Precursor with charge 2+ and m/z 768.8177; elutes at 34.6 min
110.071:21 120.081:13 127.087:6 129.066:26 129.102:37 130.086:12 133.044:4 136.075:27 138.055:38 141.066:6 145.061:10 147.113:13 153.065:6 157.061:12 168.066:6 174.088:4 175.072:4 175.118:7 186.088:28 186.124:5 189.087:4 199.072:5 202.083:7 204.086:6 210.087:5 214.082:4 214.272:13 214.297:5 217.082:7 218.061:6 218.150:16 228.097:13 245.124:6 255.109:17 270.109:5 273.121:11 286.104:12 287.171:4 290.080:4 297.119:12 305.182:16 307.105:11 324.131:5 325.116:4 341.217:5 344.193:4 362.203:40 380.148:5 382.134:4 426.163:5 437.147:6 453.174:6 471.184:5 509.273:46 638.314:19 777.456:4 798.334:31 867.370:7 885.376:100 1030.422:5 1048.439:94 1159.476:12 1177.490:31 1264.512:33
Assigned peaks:
120.081 → immonium F
129.066 → b2
129.102 → y1-H2O
130.086 → y1-NH3
133.044 → immonium C(cam)
136.075 → immonium Y
145.061 → int GS
147.113 → y1
157.061 → int SS-H2O
175.072 → int SS
186.088 → b3
189.087 → int SE-CO
199.072 → int SE-H2O
202.083 → int GGS
217.082 → int SE
218.150 → y2
245.124 → a4
255.109 → b4-H2O
273.121 → b4
287.171 → y3-H2O
290.080 → int C[Carbamidomethyl]E
305.182 → y3
344.193 → y4-H2O
362.203 → y4
380.148 → int SEY
437.147 → int C[Carbamidomethyl]EF
471.184 → b6-H2O
509.273 → y5
638.314 → y6
867.370 → y8-H2O
885.376 → y8
1030.422 → y9-H2O
1048.439 → y9
1159.476 → y10-H2O
1177.490 → y10
1264.512 → y11
Assignment: AGGSSEYSC[Carbamidomethyl]EFGSAK (99%)
PTMs: carbamidomethylation on C9
Monoisotopic mass: 1535.6198 Da
Explained intensity: 73%
Cleavages seen: 12 of 14
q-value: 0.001
Protein: Phosphate carrier protein, mitochondrial (DPMN_000466, A0A9D4MIA6)
Organism: Dreissena polymorpha
Residues whose order the peaks leave open: A1-G2, S8-C9

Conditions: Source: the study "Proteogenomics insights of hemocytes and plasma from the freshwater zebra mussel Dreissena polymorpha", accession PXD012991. Source organism: Dreissena polymorpha. The digestion used trypsin. For these measurements the instrument was Q Exactive.